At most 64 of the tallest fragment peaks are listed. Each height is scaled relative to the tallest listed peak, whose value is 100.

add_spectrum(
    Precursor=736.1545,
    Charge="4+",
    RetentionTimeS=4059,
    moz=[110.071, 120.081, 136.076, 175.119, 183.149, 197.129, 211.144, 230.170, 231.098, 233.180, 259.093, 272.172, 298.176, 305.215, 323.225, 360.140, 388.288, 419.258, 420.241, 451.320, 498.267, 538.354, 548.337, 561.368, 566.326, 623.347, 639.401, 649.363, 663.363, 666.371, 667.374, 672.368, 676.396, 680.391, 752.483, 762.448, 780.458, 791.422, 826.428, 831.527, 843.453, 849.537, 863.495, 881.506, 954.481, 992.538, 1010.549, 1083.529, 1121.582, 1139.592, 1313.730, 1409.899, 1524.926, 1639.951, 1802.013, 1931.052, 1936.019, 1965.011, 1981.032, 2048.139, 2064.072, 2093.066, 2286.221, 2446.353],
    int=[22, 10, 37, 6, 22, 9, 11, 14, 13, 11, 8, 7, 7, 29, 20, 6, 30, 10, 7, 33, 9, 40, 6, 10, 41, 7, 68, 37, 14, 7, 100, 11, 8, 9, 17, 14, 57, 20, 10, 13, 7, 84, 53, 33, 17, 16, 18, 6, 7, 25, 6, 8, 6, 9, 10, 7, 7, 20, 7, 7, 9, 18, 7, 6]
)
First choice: (tmtpro)-GGFTLTEEYDDK(tmtpro)QPLTSK(tmtpro) 0.99
Modifications: a TMTpro tag on the N-terminus, a TMTpro tag on K12 and a TMTpro tag on K18
Elemental formula: C113[13C]21H212N24[15N]6O42
Monoisotopic mass: 2940.5902 Da
Mass error: -0.4 ppm
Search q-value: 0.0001
Neutral mass: 2940.589 Da
Marked peaks: 120.08 is immonium F, 136.08 is immonium Y, 183.15 is int PL-CO, 211.14 is int PL, 231.10 is int TE, 259.09 is int EE, 305.22 is whole tag, 360.14 is int TEE, 419.26 is b2, 451.32 is y1, 538.35 is y2, 548.34 is int DK(tmtpro), 561.37 is int K(tmtpro)Q, 566.33 is b3, 639.40 is y3, 649.36 is b4-H2O, 663.36 is int DDK(tmtpro), 667.37 is b4, 676.40 is int DK(tmtpro)Q, 752.48 is y4, 762.45 is b5-H2O, 780.46 is b5, 791.42 is int DDK(tmtpro)Q, 826.43 is int YDDK(tmtpro), 831.53 is y5-H2O, 849.54 is y5, 863.50 is b6-H2O, 881.51 is b6, 992.54 is b7-H2O, 1010.55 is b7, 1121.58 is b8-H2O, 1139.59 is b8, 1409.90 is y7, 1524.93 is y8, 1639.95 is y9, 1965.01 is b12, 2093.07 is b13

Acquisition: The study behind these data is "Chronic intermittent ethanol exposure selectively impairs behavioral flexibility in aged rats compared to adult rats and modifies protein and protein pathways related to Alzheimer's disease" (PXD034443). This one is from Rattus norvegicus. Experimental condition: material: hippocampus; time: aged (70 weeks old at start); tmt mix: ethanol gavage and water gavage rats; fraction: 3. Digest: trypsin. MS used: Q Exactive HF.